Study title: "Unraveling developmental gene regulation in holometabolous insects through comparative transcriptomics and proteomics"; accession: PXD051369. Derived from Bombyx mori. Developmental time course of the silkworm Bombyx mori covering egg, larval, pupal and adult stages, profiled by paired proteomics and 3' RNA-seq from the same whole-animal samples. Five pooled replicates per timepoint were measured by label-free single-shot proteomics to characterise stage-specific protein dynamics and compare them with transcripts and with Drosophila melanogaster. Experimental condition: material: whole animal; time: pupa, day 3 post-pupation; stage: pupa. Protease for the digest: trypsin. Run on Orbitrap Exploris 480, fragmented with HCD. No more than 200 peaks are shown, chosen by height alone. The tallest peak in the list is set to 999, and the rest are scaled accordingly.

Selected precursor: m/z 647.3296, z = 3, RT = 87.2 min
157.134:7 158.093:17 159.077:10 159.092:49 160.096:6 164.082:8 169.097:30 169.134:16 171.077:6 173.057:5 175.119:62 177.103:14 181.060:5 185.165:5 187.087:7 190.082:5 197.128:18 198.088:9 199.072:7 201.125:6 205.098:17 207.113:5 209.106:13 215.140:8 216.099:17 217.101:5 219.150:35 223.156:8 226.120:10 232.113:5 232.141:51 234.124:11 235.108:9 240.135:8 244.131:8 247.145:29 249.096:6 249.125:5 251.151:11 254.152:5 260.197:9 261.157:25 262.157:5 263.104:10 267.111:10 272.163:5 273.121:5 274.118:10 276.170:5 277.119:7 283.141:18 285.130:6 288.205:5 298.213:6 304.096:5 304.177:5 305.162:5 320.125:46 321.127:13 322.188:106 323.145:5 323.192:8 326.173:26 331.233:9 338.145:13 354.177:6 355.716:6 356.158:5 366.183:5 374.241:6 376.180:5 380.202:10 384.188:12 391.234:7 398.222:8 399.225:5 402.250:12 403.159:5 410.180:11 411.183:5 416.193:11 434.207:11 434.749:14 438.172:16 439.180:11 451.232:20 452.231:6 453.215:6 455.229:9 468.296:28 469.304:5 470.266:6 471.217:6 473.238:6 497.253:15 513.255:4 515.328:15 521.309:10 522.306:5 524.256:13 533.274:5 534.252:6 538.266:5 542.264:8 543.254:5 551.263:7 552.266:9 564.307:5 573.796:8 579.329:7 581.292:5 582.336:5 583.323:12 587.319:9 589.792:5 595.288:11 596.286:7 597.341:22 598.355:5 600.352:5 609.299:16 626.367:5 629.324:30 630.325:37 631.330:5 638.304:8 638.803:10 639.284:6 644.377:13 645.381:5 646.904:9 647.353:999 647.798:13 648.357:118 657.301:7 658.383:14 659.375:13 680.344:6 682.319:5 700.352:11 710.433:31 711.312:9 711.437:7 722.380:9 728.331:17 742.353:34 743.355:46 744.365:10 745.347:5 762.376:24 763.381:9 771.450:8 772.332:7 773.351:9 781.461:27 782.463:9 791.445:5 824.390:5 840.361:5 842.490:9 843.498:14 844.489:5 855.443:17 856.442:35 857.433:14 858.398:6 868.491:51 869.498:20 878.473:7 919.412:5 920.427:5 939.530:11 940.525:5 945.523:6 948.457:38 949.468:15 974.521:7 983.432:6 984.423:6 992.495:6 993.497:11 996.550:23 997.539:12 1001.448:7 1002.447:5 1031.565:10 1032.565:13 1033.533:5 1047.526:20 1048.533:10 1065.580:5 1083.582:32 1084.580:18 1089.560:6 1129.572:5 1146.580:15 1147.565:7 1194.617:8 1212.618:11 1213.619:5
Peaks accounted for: y2 at 260.20, y3 at 331.23, y4 at 468.30, y5 at 597.34, y6 at 710.43, y6++ at 355.72, y7 at 781.46, y7++ at 391.23, y8 at 868.49, y8++ at 434.75, y9 at 939.53, y9++ at 470.27, y10 at 996.55, y11 at 1083.58, y12 at 1212.62, y14++ at 743.36, b2 at 169.10, b3 at 240.14, b4 at 354.18, b5 at 455.23, b6 at 542.26, b7 at 728.33, b10 at 1001.45, y5-H2O at 579.33, y11-H2O at 1065.58, y12-H2O at 1194.62, b6-H2O at 524.26, b7-NH3 at 711.31, b8-NH3 at 840.36, b10-H2O at 983.43, b10-NH3 at 984.42, internal SGA-H2O at 198.09, internal SGA at 216.10, internal SAL-H2O at 254.15, internal SAL at 272.16, internal PAN at 283.14, internal HAL at 322.19, internal EHA at 338.15, internal PANT at 384.19, internal SWE at 403.16, internal ALEH at 451.23, internal PANTS at 471.22, internal PANTSW at 657.30, immonium W at 159.09, immonium W M+1 at 160.10, internal SGA M+1 at 217.10, internal HAL M+1 at 323.19, internal ALEH M+1 at 452.23, y4 M+1 at 469.30, y6 M+1 at 711.44, y7 M+1 at 782.46, y8 M+1 at 869.50, y9 M+1 at 940.53, b10 M+1 at 1002.45, y11 M+1 at 1084.58, y12 M+1 at 1213.62
Call: APANTSWESGASALEHALK 90%
Mods: none
Calculated mass: 1938.9436 Da
Bonds covered: 16 of 18
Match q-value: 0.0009
Order not fixed by the main ion series: A1-P2, L18-K19